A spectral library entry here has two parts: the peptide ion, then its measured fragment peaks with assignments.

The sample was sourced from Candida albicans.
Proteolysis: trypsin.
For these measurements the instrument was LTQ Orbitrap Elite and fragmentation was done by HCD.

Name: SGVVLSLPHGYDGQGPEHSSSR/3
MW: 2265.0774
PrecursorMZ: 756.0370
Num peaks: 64
104.054 66
110.072 169 imm(H)
120.082 145
129.103 214
136.076 303 imm(Y)
145.061 89 b2
147.114 109
166.062 95
175.120 111 y1
185.166 87 int(VL-CO)
199.109 196 int(PE-CO)
201.125 69 int(LS)
207.126 97 int(PH-CO)
213.161 96 int(VL)
216.135 90 a3
227.103 131 int(PE)
228.135 86
235.120 330 int(PH)
244.130 999 b3
249.124 81
251.104 73 int(YD-CO)
279.099 189 int(YD)
282.183 82 int(VLS-H2O)
292.130 156
300.193 85 int(VLS)
315.205 113 a4
343.199 286 b4
351.205 122
357.215 69
405.217 85
411.261 65 int(LSLP)
426.237 105
428.701 77 y8(2+)
436.217 143 y4
456.213 71
464.292 66
525.305 93 b6-H2O
570.233 130 int(PHGYD)
573.277 149 y5
619.831 223
688.799 105 y13(2+)
740.438 108
758.446 201
762.320 215
783.452 352
796.848 163 y15-H2O(2+)
797.348 190 y15-NH3(2+)
799.373 103 y7
805.855 880 y15(2+)
824.386 109
856.396 180 y8
862.399 104 y16(2+)
880.931 122
905.914 232 y17(2+)
936.449 91
962.457 281 y18(2+)
1011.991 177 y19(2+)
1012.506 204
1041.476 318 y10
1156.507 104 y11
1238.663 101
1319.566 75 y12
1376.591 255 y13
1610.712 69 y15
Chance of being right: 0.99

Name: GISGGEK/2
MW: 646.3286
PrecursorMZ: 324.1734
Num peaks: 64
101.072 27
101.108 20 imm(K)
102.056 51 imm(E)
104.054 48
110.072 53
117.067 41
129.067 50
129.103 409 y1-H2O
130.087 178 y1-NH3
136.076 26
138.907 20
141.066 27
143.119 42 a2
145.062 32
147.114 345 y1
152.035 24
157.134 999
158.093 36
169.062 48
175.120 52
181.061 20
185.130 84
186.088 56
197.130 41
198.863 20
199.072 26
200.140 46
201.124 22
215.140 38
216.135 34
218.151 271
226.083 119
234.146 132
239.115 34
240.136 20 b3-H2O
240.614 20
243.135 45
244.094 144
252.099 25
257.162 31
258.146 101 b3
269.126 41
270.148 21
275.173 30
297.121 49
297.157 21 b4-H2O
307.145 22
315.131 48
315.168 77 b4
329.195 22
332.194 168
349.174 31
355.163 26
357.179 42
387.190 30
390.200 50 y4
400.232 46
426.201 50
443.227 322
461.238 468
514.272 20
560.307 36
573.291 30 y6-NH3
574.323 114
Chance of being right: 0.90

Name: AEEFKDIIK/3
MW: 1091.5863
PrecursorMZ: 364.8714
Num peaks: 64
102.056 371 imm(E)
104.054 50
110.072 59
120.082 760 imm(F)
129.103 999 y1-H2O
130.066 55
130.087 576 y1-NH3
132.081 56
136.076 542
142.123 54
147.114 809 y1
155.082 127
155.119 64
159.092 79
170.061 85
173.093 343 a2
175.120 187
181.098 83
183.114 55
183.150 209
187.145 102 y3(2+)
199.182 64
201.088 105 b2
201.106 90
201.124 97
204.135 189
211.145 110
213.089 49
215.140 271
229.101 81
229.120 52
231.097 78
243.135 186
244.131 60
246.126 102
249.099 68
249.124 56
260.198 214 y2
267.110 111
274.122 65
276.172 70
278.155 99
294.183 103
359.242 65
367.711 53
373.285 53 y3
375.206 444
377.157 93
395.169 191
437.756 71 y7-H2O(2+)
474.272 56
477.248 88
488.300 220
502.222 98
550.302 51
567.299 76
599.331 69
615.318 65
616.411 71 y5
617.330 115
631.277 116
673.370 109
744.357 51
763.478 56 y6
Chance of being right: 0.99